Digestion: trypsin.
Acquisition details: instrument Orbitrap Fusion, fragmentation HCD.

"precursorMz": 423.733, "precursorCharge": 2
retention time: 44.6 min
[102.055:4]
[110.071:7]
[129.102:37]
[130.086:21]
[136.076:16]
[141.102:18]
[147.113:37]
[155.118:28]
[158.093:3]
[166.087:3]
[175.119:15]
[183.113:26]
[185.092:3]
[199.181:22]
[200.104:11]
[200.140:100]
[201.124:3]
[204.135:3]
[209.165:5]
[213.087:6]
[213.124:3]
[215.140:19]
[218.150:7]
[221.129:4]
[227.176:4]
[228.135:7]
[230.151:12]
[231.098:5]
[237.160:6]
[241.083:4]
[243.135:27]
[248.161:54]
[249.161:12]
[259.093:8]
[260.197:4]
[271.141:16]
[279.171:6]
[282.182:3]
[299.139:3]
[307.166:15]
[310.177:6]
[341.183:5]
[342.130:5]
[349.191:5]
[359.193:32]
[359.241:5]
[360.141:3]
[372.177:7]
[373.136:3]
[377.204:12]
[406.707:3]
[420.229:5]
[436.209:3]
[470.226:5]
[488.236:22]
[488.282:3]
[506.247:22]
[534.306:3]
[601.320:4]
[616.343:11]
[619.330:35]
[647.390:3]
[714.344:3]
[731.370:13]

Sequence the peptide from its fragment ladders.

Precursor: m/z 423.733; charge: 2+; neutral mass: 845.451 Da.

y-ion ladder, read starting at the C-terminus, from H2O plus a proton (19.018):
y1 147.113: +128.095 = K
y2 248.161: +101.048 = T
y3 377.204: +129.043 = E
y4 506.247: +129.043 = E
y5 619.330: +113.083 = L/I
Gap between the last y ion and the whole peptide (MH+): 227.13 = perhaps A + R, or L/I + N, or Q + V (order unknown)

Partial sequence: [gap 227.13]LEETK. Mass does not tell L from I, so L stands for either.

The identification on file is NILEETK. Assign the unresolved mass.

- NI: calculated 227.127, observed 227.13
The peptide's calculated mass is 845.449 Da.

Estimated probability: 99%
What each peak is:
  200.140 a2
  248.161 y2
  147.113 y1
  129.102 y1-H2O
  619.330 y5
  359.193 y3-H2O
  243.135 LE internal
  506.247 y4
  199.181 IL-CO internal
  488.236 y4-H2O
  130.086 y1-NH3
  215.140 LE-CO internal
  230.151 y2-H2O
  377.204 y3
  259.093 EE internal
  228.135 b2
  372.177 LEE internal
  213.087 ET-H2O internal
  231.098 ET internal
  342.130 EET-H2O internal
  227.176 IL internal
  102.055 immonium E
  241.083 EE-H2O internal
  601.320 y5-H2O
  360.141 EET internal